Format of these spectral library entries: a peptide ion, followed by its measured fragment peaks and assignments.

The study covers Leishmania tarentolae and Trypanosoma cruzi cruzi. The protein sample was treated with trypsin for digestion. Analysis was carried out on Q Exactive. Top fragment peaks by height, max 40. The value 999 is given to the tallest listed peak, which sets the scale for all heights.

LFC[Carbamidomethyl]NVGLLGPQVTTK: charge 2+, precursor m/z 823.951
120.081(165) [immonium F]
133.043(179) [immonium C(cam)]
147.112(58) [y1]
210.026(67)
226.118(47) [int. PQ]
233.164(240) [a2]
248.160(55) [y2]
261.159(161) [b2]
275.080(293) [int. C[Carbamidomethyl]N]
308.106(70) [int. FC[Carbamidomethyl]]
330.181(49)
349.208(188) [y3]
374.149(159) [int. C[Carbamidomethyl]NV]
414.142(57)
421.192(160) [b3]
422.148(78) [int. FC[Carbamidomethyl]N]
448.275(97) [y4]
483.252(51)
521.218(76) [int. FC[Carbamidomethyl]NV]
535.235(70) [b4]
589.280(114)
606.308(68) [a5]
617.272(55) [b5-17]
634.299(123) [b5]
646.300(44)
653.880(53)
673.386(180) [y6]
674.296(55) [b6-17]
711.397(130)
730.409(628) [y7]
787.380(61) [b7-17]
816.462(91)
843.493(427) [y8]
931.506(62)
956.576(108) [y9]
995.555(67)
1013.596(999) [y10]
1112.665(203) [y11]
1226.699(138) [y12]
1386.742(110) [y13]
Estimated confidence: firm, 99%

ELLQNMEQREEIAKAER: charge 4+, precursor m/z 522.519
175.119(108) [y1]
197.128(224)
210.025(211)
215.138(339) [a2]
218.094(103)
235.119(127)
242.149(136)
253.900(98)
287.669(107) [y5(2+)]
311.924(127)
313.920(121)
345.891(240)
375.197(100) [y3]
392.706(451)
398.182(132)
435.268(140)
453.574(98) [y11(3+)]
497.587(97)
503.293(146) [y4]
529.590(95)
529.926(179)
535.601(120)
566.277(135)
566.933(137)
571.946(186)
572.278(999)
574.329(176) [y5]
577.960(92) [y14(3+)]
615.331(183) [y10(2+)]
615.983(100)
647.351(581)
679.845(143) [y11(2+)]
680.356(152)
745.373(265) [y12(2+)]
784.408(198)
802.397(300) [y13(2+)]
857.911(135) [y14-17(2+)]
858.409(162) [b7]
866.425(132) [y14(2+)]
872.412(111)
Estimated confidence: firm, 99%